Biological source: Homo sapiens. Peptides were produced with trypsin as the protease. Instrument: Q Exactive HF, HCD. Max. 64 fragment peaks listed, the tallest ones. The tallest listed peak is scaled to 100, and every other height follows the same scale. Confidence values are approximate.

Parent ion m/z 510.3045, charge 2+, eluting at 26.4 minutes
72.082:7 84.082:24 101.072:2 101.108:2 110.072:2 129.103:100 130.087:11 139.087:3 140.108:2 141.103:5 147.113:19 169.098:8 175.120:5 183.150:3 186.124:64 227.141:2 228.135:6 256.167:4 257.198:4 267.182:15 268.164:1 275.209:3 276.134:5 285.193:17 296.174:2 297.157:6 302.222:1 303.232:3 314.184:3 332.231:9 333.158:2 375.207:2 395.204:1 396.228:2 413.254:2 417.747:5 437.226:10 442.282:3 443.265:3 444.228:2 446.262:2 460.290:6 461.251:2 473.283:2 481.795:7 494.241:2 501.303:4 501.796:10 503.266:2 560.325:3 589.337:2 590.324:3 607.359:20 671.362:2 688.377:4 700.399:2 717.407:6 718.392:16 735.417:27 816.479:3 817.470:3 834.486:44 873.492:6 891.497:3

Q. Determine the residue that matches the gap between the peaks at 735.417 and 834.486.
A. Between the peaks lies a gap of 99.069, matching valine (V), for which the residue mass is 99.068.

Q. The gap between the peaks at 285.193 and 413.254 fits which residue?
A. Gap: 128.061 | Match: glutamine (Q) | Residue mass: 128.059

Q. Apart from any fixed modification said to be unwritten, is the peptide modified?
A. Nope.

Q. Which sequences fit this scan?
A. GKVQFQGKK 99%

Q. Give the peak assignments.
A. 129.103 -> y1-H2O; 186.124 -> b2; 834.486 -> y7; 735.417 -> y6; 84.082 -> imm. K-NH3; 607.359 -> y5; 147.113 -> y1; 285.193 -> b3; 718.392 -> y6-NH3; 267.182 -> b3-H2O; 130.087 -> y1-NH3; 501.796 -> precursor-NH3 2+; 332.231 -> y3; 169.098 -> b2-NH3; 481.795 -> y8 2+; 72.082 -> imm. V; 228.135 -> int VQ; 873.492 -> b8; 460.290 -> y4; 417.747 -> y7 2+; 276.134 -> int QF; 688.377 -> b6; 257.198 -> a3; 501.303 -> precursor-H2O 2+; 443.265 -> y4-NH3; 314.184 -> int QGK; 275.209 -> y2; 560.325 -> b5; 442.282 -> y4-H2O; 396.228 -> b4-NH3; 101.108 -> imm. K; 413.254 -> b4; 333.158 -> int FQG; 375.207 -> int VQF; 473.283 -> y8-NH3 2+; 461.251 -> int FQGK; 101.072 -> imm. Q; 503.266 -> int VQFQ; 268.164 -> b3-NH3

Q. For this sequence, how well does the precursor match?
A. Since the calculated m/z is 510.3035, the error works out to +2.0 ppm.

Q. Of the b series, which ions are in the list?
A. b2, b3, b4, b5, b6 and b8.